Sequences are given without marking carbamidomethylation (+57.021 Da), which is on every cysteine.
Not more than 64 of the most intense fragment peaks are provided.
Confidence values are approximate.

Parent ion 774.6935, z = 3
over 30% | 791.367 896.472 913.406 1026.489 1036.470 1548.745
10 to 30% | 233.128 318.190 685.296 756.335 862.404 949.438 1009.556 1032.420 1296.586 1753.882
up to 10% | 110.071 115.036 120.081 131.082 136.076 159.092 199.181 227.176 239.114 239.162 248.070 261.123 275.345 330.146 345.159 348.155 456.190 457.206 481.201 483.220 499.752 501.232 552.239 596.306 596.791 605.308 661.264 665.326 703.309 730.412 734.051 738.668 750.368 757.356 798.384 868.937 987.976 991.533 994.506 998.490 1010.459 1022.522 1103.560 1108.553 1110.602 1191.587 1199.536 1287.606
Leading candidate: IDFVAHDDIPYSSAGSDDVYK[+8.0142] (prob. 0.90)
Chemical formula: C97[13C]6H148N22[15N]2O37
Calculated monoisotopic mass: 2321.0579 Da
Backbone bonds with an ion: 9 of 20
Measured neutral mass: 2321.059 Da
Peak labels: [(318.190, "y2"), (791.367, "y7"), (862.404, "y8"), (949.438, "y9"), (1036.470, "y10"), (1199.536, "y11"), (1296.586, "y12"), (798.384, "b7"), (913.406, "b8"), (457.206, "b8 2+"), (1026.489, "b9"), (757.356, "b14-H2O 2+"), (998.490, "a9"), (233.128, "internal PY-CO"), (261.123, "internal PY"), (330.146, "internal PYS-H2O"), (348.155, "internal PYS"), (110.071, "Imm-H"), (120.081, "Imm-F"), (136.076, "Imm-Y")]

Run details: The biological material was derived from Homo sapiens. The protease used was trypsin. Spectrometer: Orbitrap Fusion Lumos. Fragments with a clear isotope pattern were recalculated as singly charged ions.